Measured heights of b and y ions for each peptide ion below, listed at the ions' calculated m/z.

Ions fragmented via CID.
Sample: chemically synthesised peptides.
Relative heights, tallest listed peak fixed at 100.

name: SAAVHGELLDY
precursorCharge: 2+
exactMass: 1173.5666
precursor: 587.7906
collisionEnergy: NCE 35
x: [182.081, 230.114, 233.624, 262.135, 297.108, 329.182, 383.198, 410.192, 439.740, 466.241, 473.237, 497.254, 508.756, 523.276, 544.275, 652.305, 709.340, 765.389, 846.399, 878.473, 945.468, 993.500, 1016.505]
height: [10, 2, 2, 5, 47, 3, 2, 9, 8, 6, 3, 65, 5, 12, 4, 15, 3, 32, 4, 100, 3, 58, 5]
ann: ["y1", "b3", "b5²⁺", "b6²⁺", "y2", "b4", "b8²⁺", "y3", "b9²⁺", "b5", "y8²⁺", "b10²⁺", "y9²⁺", "y4", "y10²⁺", "b7", "y6", "b8", "y7", "b9", "y8", "b10", "y9"]

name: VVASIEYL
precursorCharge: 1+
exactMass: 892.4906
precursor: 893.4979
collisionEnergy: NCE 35
x: [295.165, 357.213, 424.208, 470.297, 537.292, 599.340, 624.324, 695.361, 762.403, 794.429]
height: [2, 2, 6, 16, 6, 46, 11, 22, 100, 4]
ann: ["y2", "b4", "y3", "b5", "y4", "b6", "y5", "y6", "b7", "y7"]

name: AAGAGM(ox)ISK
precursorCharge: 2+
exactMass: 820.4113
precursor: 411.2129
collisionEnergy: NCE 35
x: [143.081, 147.113, 200.103, 234.145, 271.140, 311.665, 328.162, 340.176, 347.229, 375.694, 475.197, 494.264, 551.286, 588.281, 622.323, 675.313, 679.344, 750.381]
height: [18, 2, 8, 6, 13, 2, 1, 84, 4, 19, 2, 4, 42, 5, 10, 5, 100, 2]
ann: ["b2", "y1", "b3", "y2", "b4", "y6²⁺", "b5", "y7²⁺", "y3", "y8²⁺", "b6", "y4", "y5", "b7", "y6", "b8", "y7", "y8"]

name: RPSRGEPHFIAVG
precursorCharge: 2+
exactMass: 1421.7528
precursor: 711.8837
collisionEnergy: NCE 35
x: [254.161, 341.193, 342.183, 359.229, 370.708, 390.709, 459.239, 463.740, 497.294, 506.297, 532.773, 541.791, 554.316, 585.307, 589.315, 624.833, 633.833, 643.356, 674.368, 683.358, 740.409, 780.411, 869.452, 917.470, 926.473, 1169.606, 1266.659]
height: [7, 5, 4, 4, 4, 4, 13, 2, 11, 7, 20, 11, 24, 2, 45, 100, 9, 5, 98, 65, 25, 2, 2, 2, 5, 9, 15]
ann: ["b2", "b3", "b6²⁺", "y4", "y7²⁺", "b7²⁺", "b8²⁺", "y9²⁺", "b4", "y5", "b9²⁺", "y10²⁺", "b5", "y11²⁺", "b10²⁺", "b11²⁺", "y12²⁺", "y6", "b12²⁺", "b6", "y7", "b7", "y8", "b8", "y9", "y11", "y12"]

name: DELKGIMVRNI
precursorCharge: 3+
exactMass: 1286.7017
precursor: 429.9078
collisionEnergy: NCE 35
x: [132.102, 201.627, 243.632, 245.077, 246.145, 251.161, 316.681, 328.684, 358.161, 373.223, 394.205, 402.246, 443.739, 465.781, 486.256, 501.314, 521.789, 522.323, 543.277, 578.811, 586.845, 632.355, 656.361, 745.439, 787.402]
height: [5, 9, 2, 32, 5, 12, 41, 9, 10, 7, 24, 43, 6, 12, 5, 73, 11, 100, 7, 37, 4, 26, 40, 2, 11]
ann: ["y1", "y3²⁺", "b4²⁺", "b2", "y2", "y4²⁺", "y5²⁺", "b6²⁺", "b3", "y6²⁺", "b7²⁺", "y3", "b8²⁺", "y8²⁺", "b4", "y4", "b9²⁺", "y9²⁺", "b5", "b10²⁺", "y10²⁺", "y5", "b6", "y6", "b7"]

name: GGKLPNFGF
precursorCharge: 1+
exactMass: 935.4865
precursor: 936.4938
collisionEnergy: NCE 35
x: [356.229, 370.176, 453.282, 484.219, 567.325, 581.272, 694.356, 714.393, 771.415, 822.451]
height: [4, 3, 1, 3, 4, 100, 23, 29, 20, 10]
ann: ["b4", "y3", "b5", "y4", "b6", "y5", "y6", "b7", "b8", "y7"]

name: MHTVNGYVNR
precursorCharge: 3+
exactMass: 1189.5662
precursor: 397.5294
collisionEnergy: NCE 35
x: [194.619, 235.115, 269.107, 276.150, 289.162, 292.136, 304.661, 320.647, 361.683, 370.154, 388.230, 402.179, 451.713, 469.223, 551.294, 583.266, 608.315, 640.287, 803.350]
height: [9, 2, 8, 24, 31, 5, 7, 2, 5, 4, 100, 3, 9, 4, 10, 4, 4, 5, 3]
ann: ["y3²⁺", "b4²⁺", "b2", "y4²⁺", "y2", "b5²⁺", "y5²⁺", "b6²⁺", "y6²⁺", "b3", "y3", "b7²⁺", "b8²⁺", "b4", "y4", "b5", "y5", "b6", "b7"]

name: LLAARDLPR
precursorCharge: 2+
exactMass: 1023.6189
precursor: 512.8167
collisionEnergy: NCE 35
x: [175.119, 227.175, 272.172, 298.213, 385.256, 399.733, 456.275, 500.283, 525.351, 640.378, 753.462, 798.458, 850.515]
height: [9, 4, 7, 2, 79, 3, 4, 6, 3, 100, 12, 2, 4]
ann: ["y1", "b2", "y2", "b3", "y3", "y7²⁺", "y8²⁺", "y4", "b5", "b6", "b7", "y7", "b8"]

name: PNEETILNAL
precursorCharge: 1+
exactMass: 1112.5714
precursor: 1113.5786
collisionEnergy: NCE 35
x: [341.146, 430.266, 470.188, 543.350, 571.236, 644.398, 684.320, 773.440, 797.404, 911.447, 982.484]
height: [9, 1, 35, 5, 14, 3, 47, 2, 33, 50, 100]
ann: ["b3", "y4", "b4", "y5", "b5", "y6", "b6", "y7", "b7", "b8", "b9"]

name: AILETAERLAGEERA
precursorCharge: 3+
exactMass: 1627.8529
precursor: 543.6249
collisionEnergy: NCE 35
x: [185.128, 246.156, 298.213, 316.654, 373.196, 375.199, 427.255, 442.745, 451.246, 499.287, 504.241, 515.767, 528.303, 534.806, 551.286, 561.263, 563.317, 599.340, 601.810, 627.838, 632.300, 666.331, 692.359, 722.873, 728.383, 745.384, 770.410, 779.415, 884.484, 997.568]
height: [8, 1, 5, 6, 2, 4, 7, 42, 5, 100, 9, 10, 7, 27, 11, 52, 7, 4, 26, 6, 16, 22, 2, 81, 1, 4, 10, 1, 21, 5]
ann: ["b2", "y2", "b3", "y6²⁺", "y7²⁺", "y3", "b4", "b8²⁺", "y8²⁺", "b9²⁺", "y4", "y9²⁺", "b5", "b10²⁺", "y10²⁺", "y5", "b11²⁺", "b6", "y11²⁺", "b12²⁺", "y6", "y12²⁺", "b13²⁺", "y13²⁺", "b7", "y7", "b14²⁺", "y14²⁺", "b8", "b9"]

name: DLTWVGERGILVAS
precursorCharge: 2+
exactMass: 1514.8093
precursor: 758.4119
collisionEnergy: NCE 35
x: [276.155, 389.239, 564.296, 615.314, 620.838, 670.372, 672.335, 705.891, 715.446, 901.510, 957.479, 1000.579, 1014.500, 1127.584, 1240.668, 1339.737]
height: [2, 5, 7, 4, 43, 100, 2, 59, 2, 7, 3, 3, 2, 21, 16, 4]
ann: ["y3", "y4", "b10²⁺", "b5", "b11²⁺", "b12²⁺", "b6", "b13²⁺", "y7", "y9", "b8", "y10", "b9", "b10", "b11", "b12"]

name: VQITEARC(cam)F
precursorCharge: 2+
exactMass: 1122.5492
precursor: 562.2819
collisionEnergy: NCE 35
x: [228.134, 326.117, 341.218, 399.727, 442.266, 448.718, 479.742, 482.218, 512.748, 553.255, 571.309, 642.346, 682.298, 783.345, 798.447, 896.429, 958.477]
height: [53, 8, 19, 5, 8, 8, 14, 13, 9, 65, 3, 4, 22, 75, 12, 100, 3]
ann: ["b2", "y2", "b3", "b7²⁺", "b4", "y7²⁺", "b8²⁺", "y3", "y8²⁺", "y4", "b5", "b6", "y5", "y6", "b7", "y7", "b8"]